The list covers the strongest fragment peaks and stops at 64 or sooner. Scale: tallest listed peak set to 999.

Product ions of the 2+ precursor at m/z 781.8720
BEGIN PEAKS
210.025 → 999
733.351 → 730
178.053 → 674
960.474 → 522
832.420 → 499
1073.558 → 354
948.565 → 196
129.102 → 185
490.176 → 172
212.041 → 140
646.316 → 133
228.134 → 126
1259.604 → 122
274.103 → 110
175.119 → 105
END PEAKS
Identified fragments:
175.119: y1
646.316: y6
733.351: y7
832.420: y8
960.474: y9
1073.558: y10
1259.604: y12
490.176: b5
228.134: internal QV
274.103: internal ESG
Plausible peptides:
- SESGEIQVSGSPTER (99%)
Chemical formula: C62H103N19O28
Monoisotopic mass: 1561.7220 Da
Precursor mass error: +4.8 ppm
Backbone bonds with an ion: 7 of 14
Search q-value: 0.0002
Observed mass: 1561.729 Da
Order not shown by the fragments: S1-S3, G4-E5, G10-E14

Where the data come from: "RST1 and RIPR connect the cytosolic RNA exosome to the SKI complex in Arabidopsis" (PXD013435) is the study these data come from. In terms of species, the sample is from Arabidopsis thaliana. Co-immunoprecipitation proteomics in Arabidopsis flower buds to identify partners of the cytosolic RNA exosome. GFP-tagged RST1, RIPR, RRP41, RRP45B/CER7 and RRP45A were used as baits, compared with control IPs (wild type or free GFP with anti-GFP antibodies, and anti-HA IPs). Proteolysis was carried out with trypsin. Instrument = Q Exactive.